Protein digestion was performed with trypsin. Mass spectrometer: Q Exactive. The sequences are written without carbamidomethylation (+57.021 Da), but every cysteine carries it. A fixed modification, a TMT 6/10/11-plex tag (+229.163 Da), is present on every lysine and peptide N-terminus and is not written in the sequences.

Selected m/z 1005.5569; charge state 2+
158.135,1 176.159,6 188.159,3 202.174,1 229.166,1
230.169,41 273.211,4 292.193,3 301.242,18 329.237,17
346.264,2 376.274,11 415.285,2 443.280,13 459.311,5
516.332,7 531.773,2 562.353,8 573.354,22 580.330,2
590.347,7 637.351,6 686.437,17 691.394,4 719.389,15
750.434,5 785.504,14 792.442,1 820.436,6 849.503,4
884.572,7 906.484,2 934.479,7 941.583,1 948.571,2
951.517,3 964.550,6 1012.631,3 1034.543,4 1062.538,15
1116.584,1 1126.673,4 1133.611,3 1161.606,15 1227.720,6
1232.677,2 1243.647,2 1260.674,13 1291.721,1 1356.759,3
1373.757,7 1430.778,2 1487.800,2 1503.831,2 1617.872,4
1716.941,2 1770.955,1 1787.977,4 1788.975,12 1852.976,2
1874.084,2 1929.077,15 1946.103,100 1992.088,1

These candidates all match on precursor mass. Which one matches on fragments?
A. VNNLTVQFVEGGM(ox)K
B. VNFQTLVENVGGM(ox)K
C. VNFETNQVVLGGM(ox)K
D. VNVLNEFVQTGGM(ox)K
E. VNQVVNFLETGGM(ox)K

Chosen: C (VNFETNQVVLGGM(ox)K).

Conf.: 0.99
What each peak is: [(230.17, "intact tag"), (301.24, "a1"), (329.24, "b1"), (376.27, "y1"), (415.29, "a2"), (443.28, "b2"), (459.31, "y2-CH4SO"), (516.33, "y3-CH4SO"), (562.35, "a3"), (573.35, "y4-CH4SO"), (580.33, "y3"), (590.35, "b3"), (637.35, "y4"), (686.44, "y5-CH4SO"), (691.39, "a4"), (719.39, "b4"), (750.43, "y5"), (785.50, "y6-CH4SO"), (792.44, "a5"), (820.44, "b5"), (849.50, "y6"), (884.57, "y7-CH4SO"), (906.48, "a6"), (934.48, "b6"), (948.57, "y7"), (1012.63, "y8-CH4SO"), (1034.54, "a7"), (1062.54, "b7"), (1126.67, "y9-CH4SO"), (1133.61, "a8"), (1161.61, "b8"), (1227.72, "y10-CH4SO"), (1232.68, "a9"), (1243.65, "b9-NH3"), (1260.67, "b9"), (1291.72, "y10"), (1356.76, "y11-CH4SO"), (1373.76, "b10"), (1430.78, "b11"), (1487.80, "b12"), (1503.83, "y12-CH4SO"), (1617.87, "y13-CH4SO")]